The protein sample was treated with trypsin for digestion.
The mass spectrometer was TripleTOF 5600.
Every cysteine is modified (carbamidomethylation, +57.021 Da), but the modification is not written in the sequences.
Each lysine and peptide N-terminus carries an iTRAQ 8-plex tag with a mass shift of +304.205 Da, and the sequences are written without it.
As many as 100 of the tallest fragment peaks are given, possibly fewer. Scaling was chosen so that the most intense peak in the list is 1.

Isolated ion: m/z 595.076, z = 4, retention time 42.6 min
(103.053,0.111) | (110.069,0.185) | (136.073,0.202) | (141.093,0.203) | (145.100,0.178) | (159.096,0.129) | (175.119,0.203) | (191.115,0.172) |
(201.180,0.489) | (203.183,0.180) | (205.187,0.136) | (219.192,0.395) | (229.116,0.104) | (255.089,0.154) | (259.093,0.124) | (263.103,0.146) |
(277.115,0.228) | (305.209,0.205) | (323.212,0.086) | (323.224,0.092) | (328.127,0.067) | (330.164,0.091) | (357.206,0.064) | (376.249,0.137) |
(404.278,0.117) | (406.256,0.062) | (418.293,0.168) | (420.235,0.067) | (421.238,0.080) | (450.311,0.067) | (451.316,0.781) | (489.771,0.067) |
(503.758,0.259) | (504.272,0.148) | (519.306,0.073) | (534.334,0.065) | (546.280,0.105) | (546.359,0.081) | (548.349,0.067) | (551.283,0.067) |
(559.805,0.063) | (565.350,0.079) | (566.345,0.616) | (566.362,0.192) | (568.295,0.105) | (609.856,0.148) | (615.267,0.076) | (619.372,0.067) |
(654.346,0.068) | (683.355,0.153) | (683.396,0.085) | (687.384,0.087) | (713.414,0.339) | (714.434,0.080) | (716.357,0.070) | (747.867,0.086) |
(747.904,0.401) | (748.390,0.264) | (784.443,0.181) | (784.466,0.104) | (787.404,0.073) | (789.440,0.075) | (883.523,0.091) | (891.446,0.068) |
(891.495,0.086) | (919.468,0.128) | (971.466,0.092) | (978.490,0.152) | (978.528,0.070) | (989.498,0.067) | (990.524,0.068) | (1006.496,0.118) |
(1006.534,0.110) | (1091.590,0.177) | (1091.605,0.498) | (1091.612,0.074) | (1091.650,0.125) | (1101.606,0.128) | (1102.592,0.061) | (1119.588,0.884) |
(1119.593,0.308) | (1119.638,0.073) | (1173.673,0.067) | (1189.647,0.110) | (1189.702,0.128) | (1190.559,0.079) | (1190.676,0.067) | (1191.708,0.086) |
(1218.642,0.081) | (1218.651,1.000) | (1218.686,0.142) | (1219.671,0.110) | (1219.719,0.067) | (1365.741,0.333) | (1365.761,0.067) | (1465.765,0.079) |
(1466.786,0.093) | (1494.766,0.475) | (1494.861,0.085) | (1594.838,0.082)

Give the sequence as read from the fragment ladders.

The precursor's neutral mass is 2376.275 Da, given m/z 595.076 and charge 4+.

y series, read from the C-terminus, beginning at water plus a proton (19.018):
y1 451.316: +432.298 = K(+304.21)
y2 566.345: +115.029 = D
y3 713.414: +147.069 = F
y4 784.443: +71.029 = A
y5 883.523: +99.080 = V
Going from the last y ion to the whole peptide (MH+): 1493.76 = residues not identified by this step

b ions read from the N-terminal end; the starting point is a proton (1.007):
b1 376.249: +375.242 = A with the terminal +304.21
b? 919.468: +543.219 = residues not identified by this step
b? 1006.496: +87.028 = S
b? 1119.593: +113.097 = L/I
b? 1218.651: +99.058 = V
b? 1494.766: +276.115 = a gap consistent with E + F

What the steps support is A<543.219>SLV<276.115>VAFDK; they leave the rest open. Each L may be isoleucine.

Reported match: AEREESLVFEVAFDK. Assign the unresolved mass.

- EREE: calculated 543.229, observed 543.219
- FE: calculated 276.111, observed 276.115
The whole peptide comes to 2376.279 Da, against 2376.275 measured.

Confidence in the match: 99%
Peaks accounted for: 1218.651 [b8]; 451.316 [y1]; 566.345 [y2]; 1494.766 [b10]; 747.904 [b10++]; 713.414 [y3]; 1365.741 [b9]; 1119.593 [b7]; 503.758 [b6++]; 305.209 [whole tag]; 784.443 [y4]; 1091.590 [a7]; 376.249 [b1]; 1101.606 [b7-H2O]; 919.468 [b5]; 1006.496 [b6]; 883.523 [y5]; 330.164 [ESL internal]; 989.498 [b6-NH3]; 357.206 [y3++]